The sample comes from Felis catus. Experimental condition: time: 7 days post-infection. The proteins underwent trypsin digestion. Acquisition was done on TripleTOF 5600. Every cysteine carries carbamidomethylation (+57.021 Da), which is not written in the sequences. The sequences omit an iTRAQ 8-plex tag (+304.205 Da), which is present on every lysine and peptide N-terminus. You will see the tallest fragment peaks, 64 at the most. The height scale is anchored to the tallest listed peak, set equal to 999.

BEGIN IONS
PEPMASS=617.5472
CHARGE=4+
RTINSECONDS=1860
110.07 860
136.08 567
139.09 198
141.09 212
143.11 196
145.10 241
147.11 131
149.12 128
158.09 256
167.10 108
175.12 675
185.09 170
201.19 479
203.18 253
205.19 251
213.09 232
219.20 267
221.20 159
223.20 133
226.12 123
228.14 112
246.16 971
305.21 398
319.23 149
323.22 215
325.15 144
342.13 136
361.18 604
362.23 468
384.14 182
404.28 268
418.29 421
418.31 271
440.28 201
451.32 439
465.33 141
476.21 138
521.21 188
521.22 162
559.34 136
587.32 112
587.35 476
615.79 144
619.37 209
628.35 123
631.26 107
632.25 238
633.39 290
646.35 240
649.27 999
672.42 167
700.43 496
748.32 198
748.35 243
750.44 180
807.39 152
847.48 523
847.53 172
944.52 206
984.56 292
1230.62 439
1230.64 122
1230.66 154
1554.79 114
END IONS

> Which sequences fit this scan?
GPQLFHMDPSGTFVQCDAR - high

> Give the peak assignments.
175.12 [y1 +R]; 246.16 [y2 +A]; 361.18 [y3 +D]; 521.21 [y4 +C]; 649.27 [y5 +Q]; 748.35 [y6 +V]; 362.23 [b1 +G]; 587.35 [b3 +PQ]; 700.43 [b4 +L]; 847.48 [b5 +F]; 984.56 [b6 +H]; 1230.62 [b8 +MD]; 158.09 [y1-NH3]; 631.26 [y5-H2O]; 632.25 [y5-NH3]; 1554.79 [b12-H2O]; 559.34 [a3]; 213.09 [DP internal]; 226.12 [PQ internal]; 228.14 [VQ internal]; 110.07 [H immonium]; 305.21 [tag ion]